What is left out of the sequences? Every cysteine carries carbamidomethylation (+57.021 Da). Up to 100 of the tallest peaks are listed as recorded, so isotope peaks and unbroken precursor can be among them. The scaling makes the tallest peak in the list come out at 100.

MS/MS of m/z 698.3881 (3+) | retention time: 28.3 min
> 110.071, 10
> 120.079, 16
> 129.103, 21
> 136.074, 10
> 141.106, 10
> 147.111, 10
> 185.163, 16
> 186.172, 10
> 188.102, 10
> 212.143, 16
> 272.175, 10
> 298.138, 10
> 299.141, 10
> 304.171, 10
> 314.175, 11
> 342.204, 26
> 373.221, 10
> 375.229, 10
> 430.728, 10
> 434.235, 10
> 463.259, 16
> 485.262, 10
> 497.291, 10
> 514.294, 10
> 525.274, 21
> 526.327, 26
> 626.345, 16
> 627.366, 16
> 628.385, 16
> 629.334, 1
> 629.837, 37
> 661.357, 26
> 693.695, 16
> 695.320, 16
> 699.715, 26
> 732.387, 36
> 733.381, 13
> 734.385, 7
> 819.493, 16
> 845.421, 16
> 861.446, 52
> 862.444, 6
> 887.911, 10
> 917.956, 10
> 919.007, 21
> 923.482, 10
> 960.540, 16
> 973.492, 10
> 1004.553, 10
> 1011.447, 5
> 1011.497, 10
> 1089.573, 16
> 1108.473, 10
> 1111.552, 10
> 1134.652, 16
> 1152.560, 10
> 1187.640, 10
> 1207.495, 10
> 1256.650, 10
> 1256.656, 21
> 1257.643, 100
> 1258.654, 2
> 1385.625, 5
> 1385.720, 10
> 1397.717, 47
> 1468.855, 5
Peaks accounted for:
129.103,y1-H2O
147.111,y1
185.163,a2
298.138,internal PAE
314.175,internal ELA
342.204,b3
375.229,y3
430.728,y8(2+)
526.327,b5
627.366,b6
661.357,y6
732.387,y7
819.493,b8-H2O
1134.652,b11
1256.650,y12
Proposed sequence: LVELATPIPAEVQAAQSEVK (very strong, 99%)
Mods: none
Precursor error: +0.4 ppm
Explained intensity: 25%
Bonds covered: 10 of 19
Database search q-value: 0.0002
Precursor neutral mass: 2092.142 Da
Order not fixed by the main ion series: L1-E3, L4-A5, P7-I8, P9-E11, A15-S17, E18-V19

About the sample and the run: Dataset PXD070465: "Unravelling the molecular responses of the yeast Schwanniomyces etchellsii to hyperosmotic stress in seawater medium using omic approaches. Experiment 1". Sample details: organism: Schwanniomyces etchellsii; strain: CECT 11406; material: yeast cells. Peptides were produced with trypsin as the protease. The measurements were made on TripleTOF 6600+.